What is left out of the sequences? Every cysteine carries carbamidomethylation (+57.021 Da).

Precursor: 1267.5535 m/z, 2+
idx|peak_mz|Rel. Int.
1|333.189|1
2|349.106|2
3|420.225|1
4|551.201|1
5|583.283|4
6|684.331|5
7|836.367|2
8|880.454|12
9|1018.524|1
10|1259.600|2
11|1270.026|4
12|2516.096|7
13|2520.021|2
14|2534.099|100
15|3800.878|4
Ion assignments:
y2: 333.189
y3: 420.225
y4: 583.283
y5: 684.331
b7: 836.367
y7: 880.454
precursor: 2534.099
Best hit: TSCILTCEGDTTDAEPVTYSWK
P(correct): 0.90
Elemental formula: C107H164N26O41S2
Calculated mass: 2533.0989 Da
Precursor mass error: -2.5 ppm
Matched intensity: 85%
Cleavages seen: 6 of 21
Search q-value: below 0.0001
Neutral mass: 2533.092 Da

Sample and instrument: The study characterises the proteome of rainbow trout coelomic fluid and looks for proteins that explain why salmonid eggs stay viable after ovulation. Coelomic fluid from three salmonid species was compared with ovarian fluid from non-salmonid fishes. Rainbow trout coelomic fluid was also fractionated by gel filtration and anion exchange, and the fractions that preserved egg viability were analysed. Digest: trypsin. The instrument used was timsTOF Pro.